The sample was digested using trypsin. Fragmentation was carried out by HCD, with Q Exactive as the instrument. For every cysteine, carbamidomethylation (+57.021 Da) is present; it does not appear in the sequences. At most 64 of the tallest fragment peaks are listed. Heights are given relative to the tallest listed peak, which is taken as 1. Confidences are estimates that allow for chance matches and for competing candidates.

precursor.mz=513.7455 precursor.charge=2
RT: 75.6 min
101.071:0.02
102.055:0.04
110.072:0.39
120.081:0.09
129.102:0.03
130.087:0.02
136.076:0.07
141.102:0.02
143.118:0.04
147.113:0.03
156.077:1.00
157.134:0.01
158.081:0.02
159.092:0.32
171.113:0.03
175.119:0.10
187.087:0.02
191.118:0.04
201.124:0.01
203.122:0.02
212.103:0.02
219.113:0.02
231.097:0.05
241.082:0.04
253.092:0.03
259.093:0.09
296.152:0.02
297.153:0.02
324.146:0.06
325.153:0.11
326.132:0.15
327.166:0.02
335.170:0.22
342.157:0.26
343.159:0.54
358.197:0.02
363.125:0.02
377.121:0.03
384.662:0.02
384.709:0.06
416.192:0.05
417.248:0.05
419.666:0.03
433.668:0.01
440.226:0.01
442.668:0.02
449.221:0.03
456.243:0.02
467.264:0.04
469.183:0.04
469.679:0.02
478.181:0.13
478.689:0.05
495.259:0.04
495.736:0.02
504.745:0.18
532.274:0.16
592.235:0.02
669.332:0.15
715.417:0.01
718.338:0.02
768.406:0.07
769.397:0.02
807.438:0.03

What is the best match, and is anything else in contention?
#1 EEVHDLER [0.99]

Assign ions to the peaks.
175.119 y1
417.248 y3
532.274 y4
669.332 y5
335.170 y5++
768.406 y6
449.221 y7++
259.093 b2
241.082 b2-H2O
592.235 b5-H2O
102.055 a1
231.097 a2
504.745 precursor-H2O++
110.072 imm(H)